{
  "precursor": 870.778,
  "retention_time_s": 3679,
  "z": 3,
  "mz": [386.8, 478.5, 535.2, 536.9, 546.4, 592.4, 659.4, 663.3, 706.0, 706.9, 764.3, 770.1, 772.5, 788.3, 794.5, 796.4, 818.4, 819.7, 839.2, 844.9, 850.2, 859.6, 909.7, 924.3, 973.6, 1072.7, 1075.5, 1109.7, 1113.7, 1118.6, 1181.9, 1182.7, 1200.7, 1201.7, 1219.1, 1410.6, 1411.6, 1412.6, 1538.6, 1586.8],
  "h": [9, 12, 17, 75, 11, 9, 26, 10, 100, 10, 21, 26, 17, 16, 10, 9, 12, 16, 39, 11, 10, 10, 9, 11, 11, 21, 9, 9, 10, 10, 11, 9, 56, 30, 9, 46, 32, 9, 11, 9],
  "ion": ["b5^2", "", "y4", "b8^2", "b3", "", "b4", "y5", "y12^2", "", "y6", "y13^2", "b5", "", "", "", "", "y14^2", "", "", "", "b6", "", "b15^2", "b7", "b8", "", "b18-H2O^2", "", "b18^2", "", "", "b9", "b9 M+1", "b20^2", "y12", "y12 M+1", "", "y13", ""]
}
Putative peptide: [TMTpro]-GALILSNVQPSDTM[Oxidation]VTQC[Carbamidomethyl]EAR [near certain]
Molecular formula: C102[13C]7H185N29[15N]2O38S2 | Calculated monoisotopic mass: 2609.3114 Da | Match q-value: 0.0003 | Taxon: Homo sapiens | Measured neutral mass: 2609.312 Da | Residues the ladder does not order: G1-L3, P10-V15, E19-A20

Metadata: The material is from Homo sapiens. Sample details: material: retina (macular punch inferior to fovea); mixed in multiplex: post-mortem interval 12 h and 18 h, 7 donors; fraction: high pH fraction 26% acetonitrile. Cleavage enzyme: trypsin. Fragmentation by CID; spectra measured on Orbitrap Eclipse. Low-resolution MS/MS; allow 0.5 m/z on fragment masses.